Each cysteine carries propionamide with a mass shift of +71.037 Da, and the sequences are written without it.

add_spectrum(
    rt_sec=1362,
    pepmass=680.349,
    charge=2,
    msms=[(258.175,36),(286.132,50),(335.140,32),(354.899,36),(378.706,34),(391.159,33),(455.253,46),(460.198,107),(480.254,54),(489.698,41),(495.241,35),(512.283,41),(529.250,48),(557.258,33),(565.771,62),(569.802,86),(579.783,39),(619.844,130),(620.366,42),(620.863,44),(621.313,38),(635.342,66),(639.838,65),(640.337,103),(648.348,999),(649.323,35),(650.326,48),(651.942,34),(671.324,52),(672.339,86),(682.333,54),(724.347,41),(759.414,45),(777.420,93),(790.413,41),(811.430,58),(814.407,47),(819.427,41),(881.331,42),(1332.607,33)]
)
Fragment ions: b3 +RCE = 460.198 | b4 +P = 557.258 | y4-NH3 = 455.253 | y6-H2O = 672.339 | b6-NH3 = 724.347 | precursor-CH4SO^2 = 648.348
Possible sequences:
1. RCEPIAM(+15.99)TVPR (confidence 60%)

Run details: This one is from Homo sapiens. Sample conditions: material: cerebral cortex; clinical group: chronic traumatic encephalopathy; extract: sarkosyl-insoluble fraction. enzyme=trypsin. Mass spectrometer: timsTOF Pro.